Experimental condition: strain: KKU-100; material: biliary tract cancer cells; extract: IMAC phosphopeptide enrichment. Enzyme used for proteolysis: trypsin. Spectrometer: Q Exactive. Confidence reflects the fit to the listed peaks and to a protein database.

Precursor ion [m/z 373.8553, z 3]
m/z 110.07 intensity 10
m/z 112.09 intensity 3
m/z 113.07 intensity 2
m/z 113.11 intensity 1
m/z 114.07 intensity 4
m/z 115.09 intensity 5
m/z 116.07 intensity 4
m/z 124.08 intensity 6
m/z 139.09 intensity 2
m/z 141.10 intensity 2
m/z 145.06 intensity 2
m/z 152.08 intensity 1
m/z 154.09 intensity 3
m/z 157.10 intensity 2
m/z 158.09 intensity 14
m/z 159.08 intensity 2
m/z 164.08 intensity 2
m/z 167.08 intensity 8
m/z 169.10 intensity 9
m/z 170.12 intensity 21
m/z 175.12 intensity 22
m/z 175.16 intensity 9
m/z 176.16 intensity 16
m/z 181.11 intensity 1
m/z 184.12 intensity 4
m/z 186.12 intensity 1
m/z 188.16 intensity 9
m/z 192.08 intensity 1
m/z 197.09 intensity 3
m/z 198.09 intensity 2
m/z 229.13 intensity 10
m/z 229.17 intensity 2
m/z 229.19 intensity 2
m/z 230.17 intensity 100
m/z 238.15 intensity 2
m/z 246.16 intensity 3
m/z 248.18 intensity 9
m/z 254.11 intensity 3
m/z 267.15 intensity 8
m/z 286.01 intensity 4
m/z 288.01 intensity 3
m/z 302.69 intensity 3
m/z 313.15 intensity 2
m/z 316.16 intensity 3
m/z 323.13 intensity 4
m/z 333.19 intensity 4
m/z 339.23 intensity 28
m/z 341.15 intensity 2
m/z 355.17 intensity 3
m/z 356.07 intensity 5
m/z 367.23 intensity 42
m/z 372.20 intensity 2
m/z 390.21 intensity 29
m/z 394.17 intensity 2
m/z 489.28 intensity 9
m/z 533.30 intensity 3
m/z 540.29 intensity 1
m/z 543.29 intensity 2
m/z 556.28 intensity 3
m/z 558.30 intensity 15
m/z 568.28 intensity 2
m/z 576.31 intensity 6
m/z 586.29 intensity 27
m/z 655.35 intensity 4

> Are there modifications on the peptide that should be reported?
Yes. Mods: a TMT 6/10/11-plex tag on the N-terminus and phosphorylation on S3.

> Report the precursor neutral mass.
That works out to 1118.544 Da: (m/z − 1.00728) × 3.

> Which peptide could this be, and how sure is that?
[+229.1629]-HPS[+79.9663]VGSAR (0.99)

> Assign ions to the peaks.
y1: 175.12
y2: 246.16
y3: 333.19
y4: 390.21
y5: 489.28
b1: 367.23
b1++: 184.12
y1-NH3: 158.09
y2-NH3: 229.13
y3-NH3: 316.16
y4-H2O: 372.20
y6-H3PO4: 558.30
y7-H3PO4: 655.35
b3-H3PO4: 533.30
b3-H3PO4++: 267.15
a1: 339.23
int GS: 145.06
int VG: 157.10
int SA: 159.08
immonium H: 110.07
immonium R-NH3: 112.09
whole tag: 230.17

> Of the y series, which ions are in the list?
y1, y2, y3, y4 and y5.

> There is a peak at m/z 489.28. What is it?
m/z 489.28 is y5: the last 5 residues (VGSAR), charge 1+.

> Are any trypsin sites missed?
None.

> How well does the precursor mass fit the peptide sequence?
The m/z should be 373.8552 in theory, so the error is +0.4 ppm.